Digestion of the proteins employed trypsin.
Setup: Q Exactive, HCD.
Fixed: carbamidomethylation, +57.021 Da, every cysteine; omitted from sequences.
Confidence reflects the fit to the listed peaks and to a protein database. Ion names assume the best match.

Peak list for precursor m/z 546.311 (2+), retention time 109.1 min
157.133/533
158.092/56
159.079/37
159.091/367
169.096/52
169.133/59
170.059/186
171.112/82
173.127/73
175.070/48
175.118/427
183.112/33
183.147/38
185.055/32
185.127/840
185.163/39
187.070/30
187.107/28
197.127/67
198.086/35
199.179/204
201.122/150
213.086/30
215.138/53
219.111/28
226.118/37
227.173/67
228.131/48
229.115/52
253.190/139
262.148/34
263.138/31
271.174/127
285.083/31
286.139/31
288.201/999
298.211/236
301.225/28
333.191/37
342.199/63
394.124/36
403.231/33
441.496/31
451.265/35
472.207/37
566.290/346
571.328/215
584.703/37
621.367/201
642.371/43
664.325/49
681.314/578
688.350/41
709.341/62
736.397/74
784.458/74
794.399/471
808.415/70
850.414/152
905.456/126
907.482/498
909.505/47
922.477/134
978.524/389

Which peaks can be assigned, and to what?
m/z 175.118: y1 +R
m/z 288.201: y2 +L
m/z 403.231: y3 +D
m/z 566.290: y4 +Y
m/z 681.314: y5 +D
m/z 794.399: y6 +L
m/z 907.482: y7 +L
m/z 978.524: y8 +A
m/z 185.127: b2 +IA
m/z 298.211: b3 +L
m/z 158.092: y1-NH3
m/z 271.174: y2-NH3
m/z 157.133: a2
m/z 199.179: internal LL-CO
m/z 201.122: internal LD-CO
m/z 227.173: internal LL
m/z 229.115: internal LD
m/z 342.199: internal LLD
m/z 394.124: internal DYD

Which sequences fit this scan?
IALLDYDLR 99%

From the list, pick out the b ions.
b2 and b3.

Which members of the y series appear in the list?
y1, y2, y3, y4, y5, y6, y7 and y8.

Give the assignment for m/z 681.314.
The peak at m/z 681.314 is assigned to y5, which represents the last 5 residues (DYDLR), charge 1+.

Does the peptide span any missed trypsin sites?
No missed sites.